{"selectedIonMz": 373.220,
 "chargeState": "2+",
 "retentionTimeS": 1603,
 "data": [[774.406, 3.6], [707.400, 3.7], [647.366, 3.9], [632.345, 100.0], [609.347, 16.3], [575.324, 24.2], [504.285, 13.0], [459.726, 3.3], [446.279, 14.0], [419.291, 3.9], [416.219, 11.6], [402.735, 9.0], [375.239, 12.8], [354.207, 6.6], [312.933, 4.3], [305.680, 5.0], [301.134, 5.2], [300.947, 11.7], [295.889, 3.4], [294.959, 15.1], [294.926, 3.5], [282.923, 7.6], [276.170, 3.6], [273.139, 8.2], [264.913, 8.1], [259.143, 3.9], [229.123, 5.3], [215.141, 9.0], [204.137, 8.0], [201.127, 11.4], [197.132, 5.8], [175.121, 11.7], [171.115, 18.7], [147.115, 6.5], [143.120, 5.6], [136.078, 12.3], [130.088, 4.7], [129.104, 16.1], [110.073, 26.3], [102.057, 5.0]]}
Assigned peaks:
* 102.057 = imm E
* 143.120 = a2
* 171.115 = b2
* 175.121 = y1
* 201.127 = VT internal
* 229.123 = EV internal
* 259.143 = y2-NH3
* 276.170 = y2
* 375.239 = y3
* 504.285 = y4
* 575.324 = y5
* 632.345 = y6
Call: IGAEVTR
Confidence: 99%
Intensity explained: 48%; Cleavages seen: 6 of 6; Measured neutral mass: 744.425 Da

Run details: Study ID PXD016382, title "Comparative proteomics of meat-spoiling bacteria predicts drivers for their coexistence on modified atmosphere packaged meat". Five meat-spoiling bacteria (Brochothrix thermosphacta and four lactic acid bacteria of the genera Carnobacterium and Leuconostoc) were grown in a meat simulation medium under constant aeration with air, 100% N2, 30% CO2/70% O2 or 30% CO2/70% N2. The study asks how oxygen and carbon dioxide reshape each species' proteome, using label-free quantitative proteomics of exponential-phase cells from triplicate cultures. Sample details: material: bacterial cells; medium: meat simulation medium; time: exponential growth phase. The proteins had been digested by trypsin. Instrument and fragmentation method: Q Exactive HF-X, HCD.